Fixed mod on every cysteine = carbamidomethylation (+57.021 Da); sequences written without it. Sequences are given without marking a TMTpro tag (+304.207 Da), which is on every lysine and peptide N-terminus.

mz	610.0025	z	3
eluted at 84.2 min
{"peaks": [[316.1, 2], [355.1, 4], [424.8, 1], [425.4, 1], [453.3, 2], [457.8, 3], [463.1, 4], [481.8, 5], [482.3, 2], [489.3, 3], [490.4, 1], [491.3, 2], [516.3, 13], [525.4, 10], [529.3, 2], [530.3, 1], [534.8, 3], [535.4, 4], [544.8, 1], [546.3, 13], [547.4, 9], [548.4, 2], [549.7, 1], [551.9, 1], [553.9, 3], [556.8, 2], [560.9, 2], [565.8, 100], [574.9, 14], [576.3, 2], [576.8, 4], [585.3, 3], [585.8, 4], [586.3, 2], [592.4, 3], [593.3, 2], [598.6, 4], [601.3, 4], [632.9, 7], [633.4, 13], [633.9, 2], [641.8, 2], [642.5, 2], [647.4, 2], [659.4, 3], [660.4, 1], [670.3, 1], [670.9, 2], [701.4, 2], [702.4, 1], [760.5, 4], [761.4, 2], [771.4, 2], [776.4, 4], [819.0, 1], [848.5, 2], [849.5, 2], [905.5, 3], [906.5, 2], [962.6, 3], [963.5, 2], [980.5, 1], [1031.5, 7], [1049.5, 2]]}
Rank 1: LEPGFGYTLGNSLR
Confidence in the match: secure
Runners-up: none in contention
Mods: only the fixed ones
Chemical formula: C77[13C]7H131N19[15N]2O24
Matched intensity: 14%
Bonds covered: 7 of 13
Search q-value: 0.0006
Organism: Streptomyces formicae
Measured neutral mass: 1826.986 Da
Termini: one end was not made by the enzyme
Order not shown by the fragments: L1-G4, N11-R14
Fragment ions: 489.3 [y4] | 490.4 [y4 isotope] | 534.8 [b7++] | 546.3 [y5] | 659.4 [y6] | 660.4 [y6 isotope] | 701.4 [b4] | 702.4 [b4 isotope] | 760.5 [y7] | 761.4 [y7 isotope] | 905.5 [b6] | 962.6 [y9-H2O] | 963.5 [y9-H2O isotope] | 980.5 [y9]

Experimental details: The sample was taken from Streptomyces formicae. Sample details: material: whole-cell biomass; medium: SFM agar; time: 5 days growth. Enzyme used for proteolysis: trypsin. Data were collected with CID fragmentation on Orbitrap Eclipse. MS2 resolution: low (0.5 m/z tolerance).